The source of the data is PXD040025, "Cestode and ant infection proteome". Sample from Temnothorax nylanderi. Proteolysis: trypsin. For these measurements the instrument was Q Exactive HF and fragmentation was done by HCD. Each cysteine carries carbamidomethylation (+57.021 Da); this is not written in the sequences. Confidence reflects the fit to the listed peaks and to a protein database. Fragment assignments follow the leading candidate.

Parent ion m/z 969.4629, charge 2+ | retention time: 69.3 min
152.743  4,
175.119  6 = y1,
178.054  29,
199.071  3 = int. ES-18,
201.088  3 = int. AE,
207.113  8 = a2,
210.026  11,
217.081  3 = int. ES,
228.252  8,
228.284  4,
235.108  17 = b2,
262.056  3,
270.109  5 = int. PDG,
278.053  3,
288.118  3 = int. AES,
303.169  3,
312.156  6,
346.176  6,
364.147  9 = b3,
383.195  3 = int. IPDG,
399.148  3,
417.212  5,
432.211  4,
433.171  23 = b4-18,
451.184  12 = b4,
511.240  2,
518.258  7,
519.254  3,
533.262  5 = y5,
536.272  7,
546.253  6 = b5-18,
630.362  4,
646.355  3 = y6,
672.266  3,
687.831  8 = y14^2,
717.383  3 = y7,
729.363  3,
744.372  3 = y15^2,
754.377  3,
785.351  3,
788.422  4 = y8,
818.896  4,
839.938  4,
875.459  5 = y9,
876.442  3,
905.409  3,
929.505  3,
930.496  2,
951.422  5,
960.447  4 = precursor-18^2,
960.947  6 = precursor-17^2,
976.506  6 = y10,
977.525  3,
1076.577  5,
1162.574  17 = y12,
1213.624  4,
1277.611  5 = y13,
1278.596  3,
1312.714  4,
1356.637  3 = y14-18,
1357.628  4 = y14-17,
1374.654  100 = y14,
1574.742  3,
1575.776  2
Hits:
1. YAESIPDGETSAALSEAAR - 99%
Elemental formula: C81H128N22O33
Monoisotopic mass: 1936.9014 Da
Mass error: +5.1 ppm
Share of listed intensity explained: 62%
Bond coverage: 13 of 18
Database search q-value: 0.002
From protein: omega-amidase (DBV15_06632, A0A4S2K2M0)
Observed mass: 1936.911 Da